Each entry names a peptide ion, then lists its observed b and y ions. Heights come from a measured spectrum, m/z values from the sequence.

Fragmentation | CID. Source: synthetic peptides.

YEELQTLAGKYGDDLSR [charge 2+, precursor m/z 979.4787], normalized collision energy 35
293.113;5.0% [b2]
375.235;24.0% [y3]
422.156;12.0% [b3]
477.238;1.0% [y8++]
490.262;39.0% [y4]
505.749;1.0% [y9++]
535.240;10.0% [b4]
541.267;1.0% [y10++]
567.295;2.0% [b10++]
597.809;17.0% [y11++]
605.289;3.0% [y5]
648.333;5.0% [y12++]
662.310;30.0% [y6]
663.298;16.0% [b5]
712.362;8.0% [y13++]
734.851;2.0% [b13++]
764.346;8.0% [b6]
768.904;28.0% [y14++]
792.365;3.0% [b14++]
825.374;72.0% [y7]
833.426;42.0% [y15++]
848.907;2.0% [b15++]
877.430;8.0% [b7]
892.423;3.0% [b16++]
897.947;7.0% [y16++]
948.467;24.0% [b8]
953.469;23.0% [y8]
1005.489;3.0% [b9]
1010.490;97.0% [y9]
1081.527;100.0% [y10]
1133.584;5.0% [b10]
1194.611;43.0% [y11]
1295.659;56.0% [y12]
1296.647;50.0% [b11]
1353.668;2.0% [b12]
1423.718;15.0% [y13]
1468.695;30.0% [b13]
1536.802;4.0% [y14]
1583.722;21.0% [b14]
1665.844;2.0% [y15]
1696.807;1.0% [b15]
1783.839;4.0% [b16]

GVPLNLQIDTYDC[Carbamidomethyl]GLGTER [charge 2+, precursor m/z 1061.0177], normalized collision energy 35
462.231;5.0% [y4]
575.315;1.0% [y5]
594.361;2.0% [b6]
632.336;4.0% [y6]
722.420;2.0% [b7]
792.367;9.0% [y7]
835.504;4.0% [b8]
877.904;2.0% [y15++]
907.394;10.0% [y8]
950.531;2.0% [b9]
982.973;100.0% [y17++]
1070.457;3.0% [y9]
1171.505;7.0% [y10]
1214.642;2.0% [b11]
1286.532;17.0% [y11]
1329.668;4.0% [b12]
1399.616;11.0% [y12]
1527.674;6.0% [y13]
1640.758;3.0% [y14]
1659.805;2.0% [b15]
1754.801;2.0% [y15]

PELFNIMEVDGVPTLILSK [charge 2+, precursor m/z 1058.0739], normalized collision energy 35
340.187;5.0% [b3]
347.229;7.0% [y3]
460.313;7.0% [y4]
487.255;4.0% [b4]
521.811;1.0% [y10++]
571.345;1.0% [y11++]
573.397;4.0% [y5]
601.298;9.0% [b5]
635.866;8.0% [y12++]
674.445;2.0% [y6]
701.387;1.0% [y13++]
714.382;27.0% [b6]
757.929;3.0% [y14++]
771.497;100.0% [y7]
814.950;2.0% [y15++]
845.423;10.0% [b7]
870.566;10.0% [y8]
888.484;3.0% [y16++]
927.587;43.0% [y9]
945.026;6.0% [y17++]
974.465;15.0% [b8]
1009.548;4.0% [y18++]
1042.614;53.0% [y10]
1073.534;14.0% [b9]
1141.683;39.0% [y11]
1188.561;27.0% [b10]
1245.582;8.0% [b11]
1270.725;31.0% [y12]
1344.650;49.0% [b12]
1401.766;68.0% [y13]
1441.703;2.0% [b13]
1514.850;11.0% [y14]
1542.751;3.0% [b14]
1628.893;6.0% [y15]
1655.835;6.0% [b15]
1768.919;6.0% [b16]
1775.961;3.0% [y16]
1882.003;3.0% [b17]
1889.045;3.0% [y17]
1969.035;2.0% [b18]

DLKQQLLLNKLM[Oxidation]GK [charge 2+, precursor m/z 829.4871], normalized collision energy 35
351.170;11.1% [y3]
464.254;11.1% [y4]
485.272;11.1% [b4]
592.349;11.1% [y5]
613.330;5.6% [b5]
651.384;11.1% [y11++]
706.392;33.3% [y6]
715.432;44.4% [y12++]
726.414;16.7% [b6]
727.924;11.1% [b12++]
756.434;16.7% [b13++]
771.974;100.0% [y13++]
819.476;22.2% [y7]
839.499;5.6% [b7]
932.560;33.3% [y8]
952.583;16.7% [b8]
1045.644;22.2% [y9]
1066.625;5.6% [b9]
1173.702;16.7% [y10]
1194.720;11.1% [b10]
1301.761;11.1% [y11]
1307.805;16.7% [b11]